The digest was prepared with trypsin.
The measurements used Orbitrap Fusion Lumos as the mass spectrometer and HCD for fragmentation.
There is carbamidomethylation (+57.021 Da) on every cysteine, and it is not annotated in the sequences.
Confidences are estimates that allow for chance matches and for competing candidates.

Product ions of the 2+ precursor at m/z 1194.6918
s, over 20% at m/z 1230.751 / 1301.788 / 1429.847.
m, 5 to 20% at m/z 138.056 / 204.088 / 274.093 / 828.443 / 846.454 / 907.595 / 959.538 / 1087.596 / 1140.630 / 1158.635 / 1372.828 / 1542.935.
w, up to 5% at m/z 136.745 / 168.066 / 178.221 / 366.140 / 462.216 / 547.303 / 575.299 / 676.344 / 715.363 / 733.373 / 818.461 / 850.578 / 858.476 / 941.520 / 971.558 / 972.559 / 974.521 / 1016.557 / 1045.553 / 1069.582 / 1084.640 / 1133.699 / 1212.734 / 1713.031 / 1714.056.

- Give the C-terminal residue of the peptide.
  It is lysine (K).

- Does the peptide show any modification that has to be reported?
  No modification to report.

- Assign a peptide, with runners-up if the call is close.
  - GAWFLTGLLGAAPPEGPGPLLLIK - high, 99%

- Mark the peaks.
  {"b4": 462.216, "a5": 547.303, "b5": 575.299, "b6": 676.344, "b7-18": 715.363, "b7": 733.373, "a8": 818.461, "b8-18": 828.443, "b8": 846.454, "y8": 850.578, "y9": 907.595, "b9-18": 941.520, "b9": 959.538, "b10": 1016.557, "b11-18": 1069.582, "b11": 1087.596, "y11": 1133.699, "b12-18": 1140.630, "b12": 1158.635, "y12-18": 1212.734, "y12": 1230.751, "y13": 1301.788, "y14": 1372.828, "y15": 1429.847, "y16": 1542.935, "y18": 1713.031}